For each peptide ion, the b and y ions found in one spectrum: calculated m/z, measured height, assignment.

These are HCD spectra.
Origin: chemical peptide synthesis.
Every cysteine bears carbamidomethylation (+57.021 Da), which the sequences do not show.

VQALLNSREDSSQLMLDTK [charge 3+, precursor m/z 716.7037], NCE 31
1025.0177:102 "y18++",1022.5187:48 "y9",960.9884:999 "y17++",935.4866:14 "y8"
925.4698:300 "y16++",868.9278:251 "y15++",812.3858:148 "y14++",771.3995:12 "b14++"
755.3643:52 "y13++",720.3961:70 "y6",714.8575:14 "b13++",607.3122:101 "b11++"
607.3120:101 "y5",476.2715:98 "y4",412.2554:41 "b4",363.1874:128 "y3"
299.1714:265 "b3",248.1605:376 "y2",228.1343:549 "b2",147.1128:83 "y1"

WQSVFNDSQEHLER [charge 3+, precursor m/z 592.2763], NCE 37
1373.6444:51 "y11",1274.5760:579 "y10",1127.5076:770 "y9",1013.4647:705 "y8"
898.4377:920 "y7",811.4057:462 "y6",687.3259:61 "y11++",683.3471:657 "y5"
637.7916:573 "y10++",564.2574:332 "y9++",554.3045:999 "y4",507.2360:164 "y8++"
449.7225:351 "y7++",417.2456:571 "y3",402.1772:107 "b3",315.1452:282 "b2"
304.1616:464 "y2",277.6559:122 "y4++",175.1190:611 "y1"

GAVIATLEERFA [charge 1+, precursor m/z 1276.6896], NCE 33
1187.6418:254 "b11",1049.5626:55 "y9",1040.5735:615 "b10",936.4785:94 "y8"
884.4724:58 "b9",865.4414:83 "y7",764.3937:122 "y6",755.4298:159 "b8"
651.3097:120 "y5",626.3872:93 "b7",522.2671:999 "y4",513.3031:235 "b6"
412.2554:176 "b5",393.2245:860 "y3",341.2183:205 "b4",228.1343:331 "b3"